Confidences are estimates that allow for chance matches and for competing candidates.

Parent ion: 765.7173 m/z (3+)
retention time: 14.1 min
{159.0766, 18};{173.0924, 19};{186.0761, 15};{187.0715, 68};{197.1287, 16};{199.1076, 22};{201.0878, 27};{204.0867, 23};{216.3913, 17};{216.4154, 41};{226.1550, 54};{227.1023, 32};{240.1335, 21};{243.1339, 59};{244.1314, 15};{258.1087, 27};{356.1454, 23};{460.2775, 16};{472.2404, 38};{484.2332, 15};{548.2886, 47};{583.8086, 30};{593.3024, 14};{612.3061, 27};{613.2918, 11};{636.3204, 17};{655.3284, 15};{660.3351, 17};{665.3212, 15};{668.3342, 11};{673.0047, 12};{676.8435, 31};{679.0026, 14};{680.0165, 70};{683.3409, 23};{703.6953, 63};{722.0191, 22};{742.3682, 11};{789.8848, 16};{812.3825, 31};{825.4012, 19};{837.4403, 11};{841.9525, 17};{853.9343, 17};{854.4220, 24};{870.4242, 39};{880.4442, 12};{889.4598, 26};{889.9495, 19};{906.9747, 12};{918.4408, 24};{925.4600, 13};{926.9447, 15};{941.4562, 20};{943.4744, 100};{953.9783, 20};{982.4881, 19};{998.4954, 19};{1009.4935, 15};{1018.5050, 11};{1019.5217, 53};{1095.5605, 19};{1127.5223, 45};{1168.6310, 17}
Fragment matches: y4 = 460.28 | y8 = 943.47 | y8^2 = 472.24 | y10 = 1168.63 | y14^2 = 841.95 | y17^2 = 1019.52 | y17^3 = 680.02 | y18^3 = 703.70 | b2 = 187.07 | b3 = 258.11 | b10 = 1127.52 | b12^2 = 676.84 | b14^2 = 789.88 | b16^2 = 918.44 | b17^2 = 982.49 | y2-18 = 243.13 | y8-18 = 925.46 | b18-17^2 = 1009.49 | a2 = 159.08 | internal-PEE = 356.15 | internal-PEEQKA = 683.34
Assignment: ADAPEEKKEEPKPEEQKAEL, probability 99%
Calculated monoisotopic mass: 2294.1278 Da
Share of listed intensity explained: 46%
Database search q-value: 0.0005
Source protein: Uncharacterized protein (HERILL_LOCUS12798, A0A7R8YZB4)
Protein positions: 151-170
Measured neutral mass: 2294.130 Da
Order not fixed by the main ion series: A1-D2, P4-E6, K7-E10, P11-K12, P13-E14, E15-Q16, A18-L20

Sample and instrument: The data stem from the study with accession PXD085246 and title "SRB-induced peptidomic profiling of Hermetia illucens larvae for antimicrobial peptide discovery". Sample organism: Hermetia illucens. The study looks for antimicrobial peptides that black soldier fly larvae make when challenged with the sulfate-reducing bacterium Desulfovibrio vulgaris. Fifth-instar larvae injected with D. vulgaris were compared with untreated control larvae by peptidomics, and upregulated peptides were screened as antimicrobial candidates. Whole larvae collected 24 h after injection were ground in liquid nitrogen and lysed in 8 M urea with protease inhibitor, sonicated and centrifuged; peptides were collected by ultrafiltration and analysed by EASY-nLC 1200 nanoLC-MS/MS on a Q Exactive HF-X. Recorded for this sample: material: whole larvae; time: fifth-instar larvae, 24 h after challenge; treatment: untreated control; extract: 8 M urea lysate, ultrafiltration filtrate (peptides). Digestion enzyme: none used. Acquired on Q Exactive HF-X with HCD.